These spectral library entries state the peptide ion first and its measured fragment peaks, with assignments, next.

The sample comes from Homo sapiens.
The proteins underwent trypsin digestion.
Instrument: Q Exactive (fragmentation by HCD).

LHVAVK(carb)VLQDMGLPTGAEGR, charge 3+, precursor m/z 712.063
[
> 147.114 10
> 169.135 7
> 171.114 5 internal VA
> 175.121 6 y1
> 201.126 30
> 215.143 6
> 229.121 21
> 232.144 7 y2
> 242.152 10 internal LQ
> 244.097 7 internal QD
> 246.185 6
> 251.154 9 b2
> 344.178 23 y7 2+
> 346.221 5 b6 2+
> 350.226 5 b3
> 357.182 7 internal LQD
> 386.175 5
> 392.187 15
> 421.267 5 b4
> 463.227 6
> 489.250 10 y5
> 520.332 11 b5
> 545.256 5
> 573.849 5 b10 2+
> 590.297 12 y6
> 628.336 5
> 629.350 6
> 645.326 7
> 646.373 5
> 669.343 5 y7-H2O
> 674.398 6 b6-NH3
> 678.318 7
> 687.349 100 y7
> 691.435 13 b6
> 732.362 5
> 742.355 5
> 749.393 8
> 759.370 17
> 760.359 9
> 773.460 9
> 777.385 12
> 790.501 17 b7
> 791.489 6
> 795.406 7
> 800.433 5 y8
> 848.412 7
> 857.459 36 y9
> 872.450 5
> 873.439 8
> 903.576 8 b8
> 946.471 5
> 948.459 5
> 988.500 11 y10
> 989.491 5
> 994.514 5
> 1009.498 16
> 1011.489 6
> 1029.494 5
> 1103.535 18 y11
> 1104.480 9
> 1130.575 5
> 1146.633 6
> 1231.572 6 y12
> 1334.731 9 b12
]
Confidence: 0.90

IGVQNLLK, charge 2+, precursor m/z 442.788
[
> 69.071 4
> 70.066 2
> 72.082 15 immonium V
> 84.081 2 immonium K-NH3
> 85.716 1
> 86.097 100 immonium L/I
> 86.108 2
> 87.380 1
> 101.072 1 immonium Q
> 117.314 1
> 117.396 1
> 120.082 2
> 129.103 4 y1-H2O
> 130.087 2 y1-NH3
> 143.119 3 a2
> 147.114 7 y1
> 171.115 8 b2
> 175.056 1
> 201.128 1
> 228.135 3 internal VQ
> 243.113 2 internal QN
> 260.201 4 y2
> 285.153 1
> 300.963 2
> 336.299 1
> 339.172 1
> 356.196 2 internal QNL
> 357.735 2 y6 2+
> 373.284 2 y3
> 399.210 1
> 484.302 2
> 487.325 3 y4
> 495.266 3 b5-NH3
> 512.287 4 b5
> 580.350 1
> 597.377 3 a6
> 598.364 3 y5-NH3
> 599.356 1
> 608.336 2 b6-NH3
> 615.389 8 y5
> 625.379 2 b6
> 626.358 2
> 714.461 8 y6
> 752.258 1
> 754.435 1
> 771.480 36 y7
> 772.474 10
]
Confidence: 0.99

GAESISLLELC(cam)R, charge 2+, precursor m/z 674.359
[
> 101.072 21 a2
> 102.056 37 immonium E
> 110.072 16
> 120.083 25
> 129.067 32 b2
> 129.103 55
> 136.077 30
> 143.119 13
> 147.114 18
> 169.135 16
> 173.131 13
> 175.120 16 y1
> 187.073 13
> 187.147 12
> 197.130 19
> 199.182 11
> 201.129 27
> 204.136 28
> 242.151 16
> 270.148 50
> 286.137 14
> 288.163 26
> 314.175 40
> 317.221 29
> 327.133 18 b4-H2O
> 328.172 18
> 329.187 12
> 345.144 12 b4
> 363.691 33
> 414.215 14
> 415.174 12
> 428.216 41
> 448.238 12 y3
> 457.280 14
> 458.277 13
> 476.741 17
> 505.230 28
> 543.268 12
> 577.286 22 y4
> 602.361 44
> 618.316 19
> 630.348 12
> 655.340 26
> 690.362 39 y5
> 698.368 12
> 726.378 31
> 727.366 13
> 731.391 13
> 772.464 40
> 803.449 26 y6
> 827.419 18
> 832.462 20
> 843.496 22
> 855.420 60
> 890.489 100 y7
> 929.452 13
> 946.504 33
> 947.491 22
> 1003.563 18 y8
> 1059.582 21
> 1060.561 13
> 1090.590 22 y9
> 1133.564 13
> 1296.748 11
]
Confidence: 0.99

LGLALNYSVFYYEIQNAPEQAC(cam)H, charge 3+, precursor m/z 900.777
[
> 193.100 10
> 242.152 14 internal IQ
> 284.201 9 b3
> 293.116 14 internal YE
> 316.109 18 y2
> 335.158 7
> 355.166 10 internal PEQ
> 355.254 10
> 371.157 17 y6 2+
> 387.149 15 y3
> 426.208 7
> 497.227 6
> 498.199 9
> 505.256 11
> 515.208 10 y4
> 565.341 7 b6-NH3
> 586.228 10
> 615.320 7
> 644.270 7
> 709.359 27
> 728.402 7 b7-NH3
> 734.846 12
> 735.336 15
> 741.307 100 y6
> 745.421 7 b7
> 785.382 8
> 799.411 7
> 800.420 7
> 812.347 30 y7
> 813.439 17
> 817.413 11
> 822.430 9
> 909.388 8
> 913.512 13 b9-H2O
> 926.395 33 y8
> 928.432 7
> 931.531 13 b9
> 932.515 9
> 982.497 8
> 983.494 11
> 1037.427 31 y9-NH3
> 1038.447 13
> 1054.465 8 y9
> 1060.586 8 b10-H2O
> 1061.591 9 b10-NH3
> 1066.474 7
> 1074.587 8
> 1078.601 18 b10
> 1097.511 7
> 1098.512 10
> 1167.536 10 y10
> 1191.669 7
> 1224.651 9 b11-NH3
> 1241.681 15 b11
> 1242.668 9
> 1257.552 11
> 1258.547 18
> 1259.535 21
> 1318.705 10
> 1404.729 7 b12
> 1467.676 10
> 1468.674 25
> 1469.671 29
> 1533.774 8 b13
]
Confidence: 0.99